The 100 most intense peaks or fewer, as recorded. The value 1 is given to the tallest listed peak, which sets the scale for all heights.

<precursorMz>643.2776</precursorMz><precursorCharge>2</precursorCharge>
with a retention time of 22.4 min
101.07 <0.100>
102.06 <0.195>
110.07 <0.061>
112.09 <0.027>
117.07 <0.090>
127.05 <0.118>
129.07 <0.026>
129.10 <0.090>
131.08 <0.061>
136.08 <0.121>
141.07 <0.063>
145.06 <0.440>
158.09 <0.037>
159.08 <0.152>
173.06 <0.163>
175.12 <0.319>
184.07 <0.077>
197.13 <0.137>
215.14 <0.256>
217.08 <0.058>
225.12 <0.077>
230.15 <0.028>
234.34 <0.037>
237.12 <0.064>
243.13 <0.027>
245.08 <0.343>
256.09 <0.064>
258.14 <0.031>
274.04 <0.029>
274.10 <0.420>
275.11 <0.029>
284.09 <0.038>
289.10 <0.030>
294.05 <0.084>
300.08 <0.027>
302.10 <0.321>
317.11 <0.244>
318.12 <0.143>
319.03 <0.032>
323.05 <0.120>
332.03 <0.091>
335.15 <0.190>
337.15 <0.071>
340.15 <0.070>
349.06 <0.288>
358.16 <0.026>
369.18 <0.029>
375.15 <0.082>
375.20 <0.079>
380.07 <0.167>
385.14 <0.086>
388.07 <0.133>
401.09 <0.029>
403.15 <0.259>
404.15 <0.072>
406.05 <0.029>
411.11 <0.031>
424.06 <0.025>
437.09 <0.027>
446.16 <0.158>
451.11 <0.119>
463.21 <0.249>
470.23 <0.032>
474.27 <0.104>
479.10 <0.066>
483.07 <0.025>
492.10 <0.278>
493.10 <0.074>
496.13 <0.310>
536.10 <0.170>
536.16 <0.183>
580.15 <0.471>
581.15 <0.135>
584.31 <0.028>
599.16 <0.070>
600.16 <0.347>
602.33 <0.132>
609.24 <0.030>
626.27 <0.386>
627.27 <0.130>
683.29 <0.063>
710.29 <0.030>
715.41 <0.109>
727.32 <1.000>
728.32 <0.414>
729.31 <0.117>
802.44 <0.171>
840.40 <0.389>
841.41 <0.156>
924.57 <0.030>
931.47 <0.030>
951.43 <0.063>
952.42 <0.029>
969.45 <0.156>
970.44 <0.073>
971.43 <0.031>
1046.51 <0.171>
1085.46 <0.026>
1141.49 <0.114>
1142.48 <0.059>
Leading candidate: [+43.0058]-TGDEITYQC[+57.0215]R
Confidence in the match: 0.99
Other possibilities: none found
Theoretical neutral mass: 1284.5405 Da | Intensity explained: 44% | Cleavages seen: 8 of 9 | From protein: Complement factor H (CFH, P08603) | Position in protein: 286-295 | Organism: Homo sapiens
What each peak is:
101.07	imm(Q)
102.06	imm(E)
112.09	imm(R-NH3)
117.07	a(1)
136.08	imm(Y)
145.06	b(1)
158.09	y(1)-NH3
175.12	y(1)
184.07	b(2)-H2O
284.09	internal GDE-H2O
302.10	internal GDE
317.11	b(3)
318.12	y(2)-NH3
335.15	y(2)
340.15	internal DEI-H2O
358.16	internal DEI
446.16	b(4)
463.21	y(3)
609.24	y(4)-NH3
626.27	y(4)
627.27	y(4) M+1
710.29	y(5)-NH3
727.32	y(5)
728.32	y(5) M+1
840.40	y(6)
841.41	y(6) M+1
951.43	y(7)-H2O
952.42	y(7)-H2O M+1
969.45	y(7)
1141.49	y(9)
1142.48	y(9) M+1

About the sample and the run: The sample derives from Homo sapiens. Proteins were proteolysed with trypsin. How were the ions fragmented? By HCD.